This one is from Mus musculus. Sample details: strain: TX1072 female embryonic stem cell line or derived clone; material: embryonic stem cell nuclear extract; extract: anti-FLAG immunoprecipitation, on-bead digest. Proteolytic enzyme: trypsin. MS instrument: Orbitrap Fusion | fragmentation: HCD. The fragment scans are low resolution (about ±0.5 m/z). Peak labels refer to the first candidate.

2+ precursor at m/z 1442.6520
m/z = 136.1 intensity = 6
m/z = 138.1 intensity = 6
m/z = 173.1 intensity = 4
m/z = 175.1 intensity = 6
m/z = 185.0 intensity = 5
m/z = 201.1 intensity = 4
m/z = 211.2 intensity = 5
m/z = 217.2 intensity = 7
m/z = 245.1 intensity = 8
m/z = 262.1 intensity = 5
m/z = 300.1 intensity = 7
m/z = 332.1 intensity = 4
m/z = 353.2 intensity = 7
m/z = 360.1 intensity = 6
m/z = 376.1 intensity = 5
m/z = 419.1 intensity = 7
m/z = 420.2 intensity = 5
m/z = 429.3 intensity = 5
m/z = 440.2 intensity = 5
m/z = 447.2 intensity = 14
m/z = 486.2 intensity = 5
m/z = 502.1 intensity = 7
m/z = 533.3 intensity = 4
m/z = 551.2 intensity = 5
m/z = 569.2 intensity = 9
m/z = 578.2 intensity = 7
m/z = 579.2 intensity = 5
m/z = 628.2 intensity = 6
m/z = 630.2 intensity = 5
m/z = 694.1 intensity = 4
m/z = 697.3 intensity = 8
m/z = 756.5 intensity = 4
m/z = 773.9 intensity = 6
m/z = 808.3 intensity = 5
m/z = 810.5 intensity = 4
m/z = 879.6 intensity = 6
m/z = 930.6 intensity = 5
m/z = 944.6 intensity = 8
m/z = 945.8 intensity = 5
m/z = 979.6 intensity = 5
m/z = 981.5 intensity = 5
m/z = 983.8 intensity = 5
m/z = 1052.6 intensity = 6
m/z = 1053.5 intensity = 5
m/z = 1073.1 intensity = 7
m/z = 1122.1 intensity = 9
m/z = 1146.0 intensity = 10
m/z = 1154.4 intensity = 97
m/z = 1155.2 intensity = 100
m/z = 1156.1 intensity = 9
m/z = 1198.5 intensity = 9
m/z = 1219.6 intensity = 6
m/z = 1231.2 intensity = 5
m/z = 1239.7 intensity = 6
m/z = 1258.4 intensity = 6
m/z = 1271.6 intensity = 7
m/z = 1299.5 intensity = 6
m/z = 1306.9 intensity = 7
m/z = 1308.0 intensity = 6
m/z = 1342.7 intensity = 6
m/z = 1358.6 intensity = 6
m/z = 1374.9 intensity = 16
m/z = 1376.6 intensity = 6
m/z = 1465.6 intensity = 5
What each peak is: 697.3 -> y6, 810.5 -> y7, 1053.5 -> y9, 1239.7 -> y10, 1154.4 -> y21²⁺, 1219.6 -> y22²⁺, 300.1 -> b3, 447.2 -> b4, 578.2 -> b5, 185.0 -> b2-H2O, 429.3 -> b4-H2O, 419.1 -> a4, 136.1 -> immonium Y
Suggested sequence: SDPFMPPSASEPLSTTWNELNYMGGR, fairly confident
Elemental formula: C126H186N32O42S2
Intensity explained: 30%
Bonds covered: 7 of 25
From protein: A-kinase anchor protein 8 (Akap8, Q9DBR0)
Position in protein: 207-232
Taxon: Mus musculus